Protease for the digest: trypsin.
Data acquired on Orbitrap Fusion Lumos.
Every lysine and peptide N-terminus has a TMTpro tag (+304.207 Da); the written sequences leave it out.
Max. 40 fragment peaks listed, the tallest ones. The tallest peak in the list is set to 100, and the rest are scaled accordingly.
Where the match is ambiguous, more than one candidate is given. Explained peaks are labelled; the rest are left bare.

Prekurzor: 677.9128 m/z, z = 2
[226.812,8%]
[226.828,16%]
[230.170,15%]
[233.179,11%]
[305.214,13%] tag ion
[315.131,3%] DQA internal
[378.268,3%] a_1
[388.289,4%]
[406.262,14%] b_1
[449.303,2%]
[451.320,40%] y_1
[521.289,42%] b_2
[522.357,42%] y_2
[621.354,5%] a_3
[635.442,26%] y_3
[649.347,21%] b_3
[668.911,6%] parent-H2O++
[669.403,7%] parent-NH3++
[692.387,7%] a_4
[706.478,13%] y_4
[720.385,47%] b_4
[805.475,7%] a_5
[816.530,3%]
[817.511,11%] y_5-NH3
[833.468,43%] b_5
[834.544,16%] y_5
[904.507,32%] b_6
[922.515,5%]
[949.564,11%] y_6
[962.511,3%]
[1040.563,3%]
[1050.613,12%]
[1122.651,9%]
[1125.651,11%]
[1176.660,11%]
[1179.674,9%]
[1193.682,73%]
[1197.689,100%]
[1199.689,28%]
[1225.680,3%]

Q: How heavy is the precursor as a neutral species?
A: That works out to 1353.811 Da: (m/z − 1.00728) × 2.

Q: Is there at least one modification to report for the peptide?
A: No, none to report.

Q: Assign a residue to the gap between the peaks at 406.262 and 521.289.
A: The spacing comes out at 115.027. That corresponds to aspartate (D), residue mass 115.027.

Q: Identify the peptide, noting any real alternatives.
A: TDQALAK (near certain)

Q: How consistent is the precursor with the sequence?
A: Calc. m/z 677.9129, error -0.2 ppm.

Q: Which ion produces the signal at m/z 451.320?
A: m/z 451.320: y_1, the last residue (K), charge 1+.